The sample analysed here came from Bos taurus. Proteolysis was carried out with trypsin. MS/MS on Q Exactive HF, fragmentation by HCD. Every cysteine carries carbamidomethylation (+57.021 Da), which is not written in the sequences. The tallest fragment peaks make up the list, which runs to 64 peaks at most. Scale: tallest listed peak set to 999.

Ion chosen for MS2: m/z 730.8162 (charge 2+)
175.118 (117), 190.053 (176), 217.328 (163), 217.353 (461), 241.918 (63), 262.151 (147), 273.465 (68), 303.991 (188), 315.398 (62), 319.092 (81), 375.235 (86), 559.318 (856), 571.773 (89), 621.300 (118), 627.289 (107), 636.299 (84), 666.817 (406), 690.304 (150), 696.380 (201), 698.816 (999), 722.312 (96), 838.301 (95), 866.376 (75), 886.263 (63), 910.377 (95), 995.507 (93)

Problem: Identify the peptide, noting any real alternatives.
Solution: (+42.01)-M(+15.99)EM(+15.99)GNQHPSISR
Est. probability: 0.99
Other candidates: none close

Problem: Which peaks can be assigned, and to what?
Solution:
175.118,y1
190.053,b1
262.151,y2
319.092,b2
375.235,y3
559.318,y5
571.773,y10++
627.289,y11-H2O++
636.299,y11++
696.380,y6
698.816,prec-CH4SO++
722.312,prec-NH3++
995.507,y9

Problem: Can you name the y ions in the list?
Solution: y1, y2, y3, y5, y6, y9, y10 and y11.

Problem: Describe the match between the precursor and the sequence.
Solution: The m/z calculates to 730.8165, so the error is -0.4 ppm.

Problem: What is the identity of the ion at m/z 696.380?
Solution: m/z 696.380 is y6: the last 6 residues (HPSISR), charge 1+.

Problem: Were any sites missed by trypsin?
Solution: Count: 0.